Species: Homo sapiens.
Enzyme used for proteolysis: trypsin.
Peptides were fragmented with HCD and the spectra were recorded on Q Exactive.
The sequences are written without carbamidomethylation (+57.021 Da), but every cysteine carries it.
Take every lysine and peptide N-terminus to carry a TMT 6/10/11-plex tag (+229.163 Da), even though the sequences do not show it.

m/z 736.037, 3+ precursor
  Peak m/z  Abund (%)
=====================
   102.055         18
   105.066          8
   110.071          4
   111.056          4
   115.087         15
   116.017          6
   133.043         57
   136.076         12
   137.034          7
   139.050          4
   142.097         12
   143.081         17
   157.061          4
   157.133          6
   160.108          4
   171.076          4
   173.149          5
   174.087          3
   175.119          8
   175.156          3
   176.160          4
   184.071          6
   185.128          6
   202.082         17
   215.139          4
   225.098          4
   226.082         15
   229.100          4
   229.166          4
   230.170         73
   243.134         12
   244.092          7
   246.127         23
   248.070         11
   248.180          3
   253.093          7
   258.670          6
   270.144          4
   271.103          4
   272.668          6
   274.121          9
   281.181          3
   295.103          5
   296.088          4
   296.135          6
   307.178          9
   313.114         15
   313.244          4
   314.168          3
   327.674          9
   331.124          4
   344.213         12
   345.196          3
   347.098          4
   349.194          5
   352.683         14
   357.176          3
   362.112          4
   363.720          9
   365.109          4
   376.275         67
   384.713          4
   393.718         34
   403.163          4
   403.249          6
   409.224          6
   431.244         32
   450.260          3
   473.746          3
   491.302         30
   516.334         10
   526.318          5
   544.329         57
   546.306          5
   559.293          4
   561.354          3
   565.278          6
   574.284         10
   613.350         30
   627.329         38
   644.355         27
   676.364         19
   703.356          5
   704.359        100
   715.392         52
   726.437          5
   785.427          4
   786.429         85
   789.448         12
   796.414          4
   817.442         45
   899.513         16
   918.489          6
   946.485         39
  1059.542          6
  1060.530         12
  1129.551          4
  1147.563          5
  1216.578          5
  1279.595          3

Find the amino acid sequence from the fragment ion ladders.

A neutral mass of 2205.089 Da follows from the precursor at m/z 736.037 with charge 3+.

Take water plus a proton (19.018) as the start and read the y series from the C-terminus:
y1 376.275: +357.257 = K(+229.16)
y2 491.302: +115.027 = D
y3 644.355: +153.053 = H(+15.99)
y4 715.392: +71.037 = A
y5 786.429: +71.037 = A
y6 899.513: +113.084 = L/I
y7 1059.542: +160.029 = C(+57.02)
Last y ion to whole peptide (MH+): 1146.55 = a stretch of undetermined residues

Start at 1.007 (a proton) and follow the b series from the N-terminus:
b1 344.213: +343.206 = N with the terminal +229.16
b2 431.244: +87.031 = S
b3 544.329: +113.085 = L/I
b4 704.359: +160.030 = C(+57.02)
b5 817.442: +113.083 = L/I
b6 946.485: +129.043 = E
b7 1060.530: +114.045 = N
b8 1147.563: +87.033 = S

The spectrum matches NSLCIENSCIAAH[Oxidation]DK, whose calculated mass is 2205.092 Da. The steps do not tell L from I, so the letters chosen there are not shown by the ladders.

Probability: 0.90
What each peak is: b4 at 704.359, y5 at 786.429, intact tag at 230.170, y1 at 376.275, imm(C(cam)) at 133.043, b3 at 544.329, y4 at 715.392, b5 at 817.442, b6 at 946.485, y3-17 at 627.329, y5^2+ at 393.718, b2 at 431.244, y2 at 491.302, y3 at 644.355, LC-28 internal at 246.127, a4 at 676.364, imm(E) at 102.055, AA internal at 143.081, NS internal at 202.082, y6 at 899.513, AA-28 internal at 115.087, ENS-18 internal at 313.114, EN-18 internal at 226.082, b1 at 344.213, a5 at 789.448, IE internal at 243.134, b7 at 1060.530, SC internal at 248.070, a3 at 516.334, LC internal at 274.121, EN internal at 244.092, a6 at 918.489, y8-17^2+ at 565.278, a2 at 403.249, NS-18 internal at 184.071, IA internal at 185.128, AAH[Oxidation] internal at 296.135, y7 at 1059.542, IA-28 internal at 157.133, b8 at 1147.563, y4-18^2+ at 349.194, b3-18 at 526.318, b8-18 at 1129.551, CIE internal at 403.163, ENS internal at 331.124, AH[Oxidation] internal at 225.098, y5-18^2+ at 384.713, NSC internal at 362.112, imm(H) at 110.071, IE-28 internal at 215.139, IEN internal at 357.176, NS-28 internal at 174.087, y6^2+ at 450.260, y3-17^2+ at 314.168